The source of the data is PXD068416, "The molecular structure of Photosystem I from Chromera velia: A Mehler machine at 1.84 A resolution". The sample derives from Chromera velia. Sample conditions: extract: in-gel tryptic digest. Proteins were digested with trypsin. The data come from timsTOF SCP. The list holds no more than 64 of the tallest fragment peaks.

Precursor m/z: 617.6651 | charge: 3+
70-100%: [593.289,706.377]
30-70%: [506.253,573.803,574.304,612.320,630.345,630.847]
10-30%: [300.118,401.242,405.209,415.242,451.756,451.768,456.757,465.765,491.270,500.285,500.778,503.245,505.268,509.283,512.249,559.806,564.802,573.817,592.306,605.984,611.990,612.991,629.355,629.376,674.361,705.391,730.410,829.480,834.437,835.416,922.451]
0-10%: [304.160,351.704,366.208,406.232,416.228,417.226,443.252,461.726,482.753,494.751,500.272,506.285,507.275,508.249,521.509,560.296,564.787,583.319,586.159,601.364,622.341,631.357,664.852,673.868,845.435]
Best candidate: SKGKDITVTSELSTTQR, confident
Modifications: none
Cleavages seen: 8 of 16
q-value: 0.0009
Identified fragments:
415.242	b8(2+)
456.757	b9-H2O(2+)
465.765	b9(2+)
500.272	b10-H2O(2+)
503.245	y9-NH3(2+)
505.268	y4
509.283	b10(2+)
564.802	b11-H2O(2+)
573.803	b11(2+)
574.304	b11(2+) 13C
592.306	y5
601.364	a6
611.990	p-NH3(3+)
629.355	b6
630.345	b12(2+)
630.847	b12(2+) 13C
664.852	b13-H2O(2+)
673.868	b13(2+)
705.391	y6
730.410	b7
829.480	b8
834.437	y7